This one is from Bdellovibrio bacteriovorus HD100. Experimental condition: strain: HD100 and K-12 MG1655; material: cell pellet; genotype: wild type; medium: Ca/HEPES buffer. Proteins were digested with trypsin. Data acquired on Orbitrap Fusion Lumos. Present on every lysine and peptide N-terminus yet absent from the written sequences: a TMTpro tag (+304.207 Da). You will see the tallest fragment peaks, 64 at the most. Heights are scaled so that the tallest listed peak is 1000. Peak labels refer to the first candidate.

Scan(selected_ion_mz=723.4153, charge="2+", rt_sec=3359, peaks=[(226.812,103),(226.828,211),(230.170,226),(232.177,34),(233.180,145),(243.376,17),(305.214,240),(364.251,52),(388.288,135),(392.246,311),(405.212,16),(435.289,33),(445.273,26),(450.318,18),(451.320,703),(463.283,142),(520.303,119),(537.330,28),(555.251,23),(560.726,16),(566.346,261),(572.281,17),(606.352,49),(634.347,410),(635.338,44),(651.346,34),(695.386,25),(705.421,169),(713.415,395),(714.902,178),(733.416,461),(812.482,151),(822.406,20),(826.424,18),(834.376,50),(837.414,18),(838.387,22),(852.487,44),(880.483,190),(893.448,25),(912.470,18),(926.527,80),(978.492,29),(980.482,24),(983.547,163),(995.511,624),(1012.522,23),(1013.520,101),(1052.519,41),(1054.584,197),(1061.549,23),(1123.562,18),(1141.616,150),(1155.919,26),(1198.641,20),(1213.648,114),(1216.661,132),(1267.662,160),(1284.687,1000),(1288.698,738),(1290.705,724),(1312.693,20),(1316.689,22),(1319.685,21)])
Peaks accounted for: 451.32 (y1), 566.35 (y2), 713.42 (y3), 812.48 (y4), 926.53 (y5), 983.55 (y6), 1054.58 (y7), 392.25 (b1), 463.28 (b2), 520.30 (b3), 634.35 (b4), 733.42 (b5), 880.48 (b6), 995.51 (b7), 445.27 (b2-H2O), 978.49 (b7-NH3), 364.25 (a1), 435.29 (a2), 606.35 (a4), 705.42 (a5), 852.49 (a6), 714.90 (p-NH3++), 305.21 (cleaved tag)
Best match: SAGNVFDK
Estimated confidence: near certain, 99%
Molecular formula: C52[13C]14H106N12[15N]4O19 | Precursor mass error: -0.7 ppm | Explained intensity: 52% | Bond coverage: 7 of 7 | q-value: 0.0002 | Source protein: Tail-specific protease (prc, Q6MP94) | Position in protein: 87-94 | Organism: Bdellovibrio bacteriovorus | Residues whose order the peaks leave open: none